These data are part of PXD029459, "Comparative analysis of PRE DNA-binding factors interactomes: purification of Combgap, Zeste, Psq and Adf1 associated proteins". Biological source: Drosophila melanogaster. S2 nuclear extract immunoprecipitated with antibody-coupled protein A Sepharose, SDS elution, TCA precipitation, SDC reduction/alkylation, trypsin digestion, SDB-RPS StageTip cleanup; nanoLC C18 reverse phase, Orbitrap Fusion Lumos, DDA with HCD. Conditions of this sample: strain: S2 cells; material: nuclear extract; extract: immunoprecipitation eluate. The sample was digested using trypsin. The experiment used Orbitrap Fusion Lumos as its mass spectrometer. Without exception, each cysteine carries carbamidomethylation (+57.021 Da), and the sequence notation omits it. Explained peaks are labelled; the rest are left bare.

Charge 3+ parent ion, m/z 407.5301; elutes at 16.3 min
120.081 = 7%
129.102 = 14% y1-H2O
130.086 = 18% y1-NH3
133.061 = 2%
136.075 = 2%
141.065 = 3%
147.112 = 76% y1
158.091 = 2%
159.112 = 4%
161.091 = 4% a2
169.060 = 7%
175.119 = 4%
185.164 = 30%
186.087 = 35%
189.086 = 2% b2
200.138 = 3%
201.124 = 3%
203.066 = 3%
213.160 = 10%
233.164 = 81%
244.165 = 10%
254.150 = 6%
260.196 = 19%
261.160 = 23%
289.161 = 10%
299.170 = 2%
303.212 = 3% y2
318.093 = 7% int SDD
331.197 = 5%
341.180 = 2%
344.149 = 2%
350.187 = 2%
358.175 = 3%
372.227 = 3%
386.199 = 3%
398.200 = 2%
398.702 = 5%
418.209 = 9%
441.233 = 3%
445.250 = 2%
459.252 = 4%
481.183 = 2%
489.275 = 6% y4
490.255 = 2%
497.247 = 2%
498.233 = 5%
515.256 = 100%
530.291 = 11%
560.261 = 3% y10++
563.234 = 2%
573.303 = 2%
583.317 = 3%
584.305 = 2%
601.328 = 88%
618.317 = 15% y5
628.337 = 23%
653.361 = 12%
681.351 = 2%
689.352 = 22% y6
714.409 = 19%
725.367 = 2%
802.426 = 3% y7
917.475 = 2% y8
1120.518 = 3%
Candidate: TSDDLAEADRK
Chance of being right: 0.99
Precursor mass error: +0.3 ppm
Intensity explained: 23%
Backbone bonds with an ion: 9 of 10
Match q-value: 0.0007
Taxon: Drosophila melanogaster
Precursor neutral mass: 1219.568 Da
Order taken from the database: A8-D9